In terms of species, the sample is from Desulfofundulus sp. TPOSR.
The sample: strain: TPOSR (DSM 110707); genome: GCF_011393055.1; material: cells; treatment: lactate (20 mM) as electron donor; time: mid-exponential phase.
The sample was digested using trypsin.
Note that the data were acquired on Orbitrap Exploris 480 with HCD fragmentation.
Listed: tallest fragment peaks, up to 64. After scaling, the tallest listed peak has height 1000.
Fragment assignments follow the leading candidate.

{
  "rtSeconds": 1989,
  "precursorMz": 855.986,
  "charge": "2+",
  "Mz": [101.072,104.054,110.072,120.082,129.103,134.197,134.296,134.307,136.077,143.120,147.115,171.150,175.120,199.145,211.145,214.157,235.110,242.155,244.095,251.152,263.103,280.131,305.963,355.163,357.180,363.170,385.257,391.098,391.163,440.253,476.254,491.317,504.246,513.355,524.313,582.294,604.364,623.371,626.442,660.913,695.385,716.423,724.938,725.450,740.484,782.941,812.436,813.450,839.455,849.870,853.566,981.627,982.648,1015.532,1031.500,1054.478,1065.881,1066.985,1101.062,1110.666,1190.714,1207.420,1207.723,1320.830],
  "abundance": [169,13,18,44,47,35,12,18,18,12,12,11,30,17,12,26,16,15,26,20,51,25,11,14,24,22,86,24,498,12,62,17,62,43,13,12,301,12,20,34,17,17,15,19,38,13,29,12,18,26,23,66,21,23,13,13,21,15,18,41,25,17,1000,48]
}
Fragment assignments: {"y1": 175.120, "y3": 385.257, "y4": 513.355, "y5": 626.442, "y6": 740.484, "y7": 853.566, "y9": 981.627, "y9++": 491.317, "y10": 1110.666, "y11": 1207.723, "y11++": 604.364, "y12++": 660.913, "y13++": 724.938, "b2": 263.103, "b3": 391.163, "b4": 504.246, "y13-NH3++": 716.423, "a2": 235.110, "a3": 363.170, "a4": 476.254, "internal IP": 211.145, "internal DQ": 244.095, "internal PEGA": 355.163, "internal DQI": 357.180, "internal PEGALN": 582.294, "imm(Q)": 101.072, "imm(F)": 120.082}
Top hit: FDQIPEGALNIKPIR
Estimated probability: 0.99
PTMs: none; Formula: C78H127N21O22; Theoretical neutral mass: 1709.9465 Da; Share of listed intensity explained: 79%; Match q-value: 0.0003; Protein: sulfate adenylyltransferase (SAMN02745219_03055, A0A1M6L4S9); Protein positions: 317-331; Peptide ends: one end was not made by the enzyme; Residues the ladder does not order: F1-D2, G7-A8, P13-I14